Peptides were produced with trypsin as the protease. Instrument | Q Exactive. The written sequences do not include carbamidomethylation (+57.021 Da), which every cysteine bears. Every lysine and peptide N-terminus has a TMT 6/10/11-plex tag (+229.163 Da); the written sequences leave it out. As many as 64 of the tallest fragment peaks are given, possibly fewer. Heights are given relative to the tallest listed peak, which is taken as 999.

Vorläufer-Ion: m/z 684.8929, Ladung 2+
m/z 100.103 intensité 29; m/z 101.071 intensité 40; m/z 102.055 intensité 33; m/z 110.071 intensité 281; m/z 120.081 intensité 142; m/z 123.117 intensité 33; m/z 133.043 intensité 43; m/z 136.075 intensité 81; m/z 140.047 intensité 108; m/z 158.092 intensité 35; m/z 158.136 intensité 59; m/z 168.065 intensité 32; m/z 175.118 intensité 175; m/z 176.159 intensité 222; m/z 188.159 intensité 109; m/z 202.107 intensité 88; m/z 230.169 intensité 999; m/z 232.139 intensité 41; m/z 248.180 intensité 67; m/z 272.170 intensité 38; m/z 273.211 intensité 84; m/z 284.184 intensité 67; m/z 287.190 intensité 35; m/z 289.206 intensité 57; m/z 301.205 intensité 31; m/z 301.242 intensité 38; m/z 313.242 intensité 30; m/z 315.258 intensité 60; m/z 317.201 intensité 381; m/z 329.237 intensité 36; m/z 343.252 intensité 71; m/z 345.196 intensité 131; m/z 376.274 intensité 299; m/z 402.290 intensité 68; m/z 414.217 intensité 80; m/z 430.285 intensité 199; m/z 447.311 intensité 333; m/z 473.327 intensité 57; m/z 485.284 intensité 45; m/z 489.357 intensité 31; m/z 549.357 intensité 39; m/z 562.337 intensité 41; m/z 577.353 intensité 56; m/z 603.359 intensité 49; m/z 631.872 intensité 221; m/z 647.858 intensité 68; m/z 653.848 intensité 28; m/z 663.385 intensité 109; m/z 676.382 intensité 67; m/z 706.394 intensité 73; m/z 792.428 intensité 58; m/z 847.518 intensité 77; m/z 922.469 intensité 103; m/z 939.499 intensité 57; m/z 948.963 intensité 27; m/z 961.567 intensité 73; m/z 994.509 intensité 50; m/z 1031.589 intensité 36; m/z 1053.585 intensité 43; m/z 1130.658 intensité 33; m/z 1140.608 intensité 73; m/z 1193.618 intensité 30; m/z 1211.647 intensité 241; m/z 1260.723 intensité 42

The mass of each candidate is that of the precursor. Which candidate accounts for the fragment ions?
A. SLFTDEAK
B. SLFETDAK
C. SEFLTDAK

Answer: B (SLFETDAK).

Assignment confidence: 99%
Fragment ions:
tag ion: 230.169
b1: 317.201
y2: 447.311
y1: 376.274
b2: 430.285
Imm-F: 120.081
y4: 663.385
b6: 922.469
b4: 706.394
a2: 402.290
parent-NH3++: 676.382
y5: 792.428
y6: 939.499
a1: 289.206
b3: 577.353
y3: 562.337
a3: 549.357
Imm-E: 102.055